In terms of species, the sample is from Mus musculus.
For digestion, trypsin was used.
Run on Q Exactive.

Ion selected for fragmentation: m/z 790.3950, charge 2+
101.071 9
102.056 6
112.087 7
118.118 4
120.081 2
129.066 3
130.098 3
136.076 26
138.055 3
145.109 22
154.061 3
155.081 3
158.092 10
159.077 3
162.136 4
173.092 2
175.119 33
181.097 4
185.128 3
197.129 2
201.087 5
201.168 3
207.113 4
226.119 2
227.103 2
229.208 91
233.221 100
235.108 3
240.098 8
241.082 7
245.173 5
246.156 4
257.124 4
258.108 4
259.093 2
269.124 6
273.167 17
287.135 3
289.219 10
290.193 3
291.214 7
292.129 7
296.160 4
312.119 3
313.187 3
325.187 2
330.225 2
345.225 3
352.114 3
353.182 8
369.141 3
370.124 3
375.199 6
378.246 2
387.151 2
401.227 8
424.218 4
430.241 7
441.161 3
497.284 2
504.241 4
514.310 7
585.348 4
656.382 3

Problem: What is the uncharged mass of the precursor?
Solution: 1578.775 Da, found by subtracting 1.00728 from the m/z and multiplying the difference by 2.

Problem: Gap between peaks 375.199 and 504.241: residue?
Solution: The separation is 129.042, consistent with glutamate (E) at residue mass 129.043.

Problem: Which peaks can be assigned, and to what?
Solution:
ion	m/z
y1 +R	175.119
y3 +AE	375.199
y4 +E	504.241
b1 +[+144.1021]-Q	273.167
b2 +Q	401.227
b3 +L	514.310
b4 +A	585.348
b5 +A	656.382
y1-NH3	158.092
y2-NH3	287.135
b3-NH3	497.284
a1	245.173
int(QLA)	313.187
int(QEE-H2O)	369.141
int(QEE)	387.151
imm. Q	101.071
imm. E	102.056
imm. R-NH3	112.087
imm. Y	136.076
cleaved tag	145.109

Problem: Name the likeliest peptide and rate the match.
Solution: [+144.1021]-QQLAAYQEEAER, 99%

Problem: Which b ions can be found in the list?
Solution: b1, b2, b3, b4 and b5.

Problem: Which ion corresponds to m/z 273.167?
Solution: The peak at m/z 273.167 belongs to b1, i.e. the first residue (Q), charge 1+.